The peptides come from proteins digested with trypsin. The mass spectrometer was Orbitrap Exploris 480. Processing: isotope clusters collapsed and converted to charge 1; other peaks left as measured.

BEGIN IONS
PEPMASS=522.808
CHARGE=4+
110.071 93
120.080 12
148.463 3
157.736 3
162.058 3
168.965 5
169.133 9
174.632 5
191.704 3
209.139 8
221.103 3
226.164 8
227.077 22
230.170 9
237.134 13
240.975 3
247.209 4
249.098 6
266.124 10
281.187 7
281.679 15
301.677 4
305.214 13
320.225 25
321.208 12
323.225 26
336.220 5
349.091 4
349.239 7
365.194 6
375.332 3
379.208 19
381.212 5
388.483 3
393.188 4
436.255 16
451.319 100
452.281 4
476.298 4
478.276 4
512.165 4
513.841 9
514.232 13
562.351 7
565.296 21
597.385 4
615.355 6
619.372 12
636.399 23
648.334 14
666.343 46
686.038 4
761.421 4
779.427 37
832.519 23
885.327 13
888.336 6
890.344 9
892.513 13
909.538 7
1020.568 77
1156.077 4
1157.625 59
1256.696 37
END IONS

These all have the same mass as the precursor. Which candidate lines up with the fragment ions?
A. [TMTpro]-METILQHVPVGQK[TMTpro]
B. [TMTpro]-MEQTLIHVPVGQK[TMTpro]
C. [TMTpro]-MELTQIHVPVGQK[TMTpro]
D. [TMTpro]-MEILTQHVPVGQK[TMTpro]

A ([TMTpro]-METILQHVPVGQK[TMTpro]). How many b and y ions does each candidate match? 12 for A, 9 for B, 10 for C and 10 for D.

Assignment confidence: near certain, 99%
Peak labels: 110.071 [immonium H], 209.139 [int(HV-CO)], 226.164 [y1++], 237.134 [int(HV)], 266.124 [int(QH)], 281.679 [y2-NH3++], 305.214 [cleaved tag], 365.194 [int(QHV)], 379.208 [int(LQH)], 436.255 [b1+], 451.319 [y1+], 478.276 [int(LQHV)], 562.351 [y2-NH3+], 565.296 [b2+], 619.372 [y3-NH3+], 636.399 [y3+], 648.334 [b3-H2O+], 666.343 [b3+], 761.421 [b4-H2O+], 779.427 [b4+], 832.519 [y5+], 892.513 [b5+], 1020.568 [b6+], 1157.625 [b7+], 1256.696 [b8+]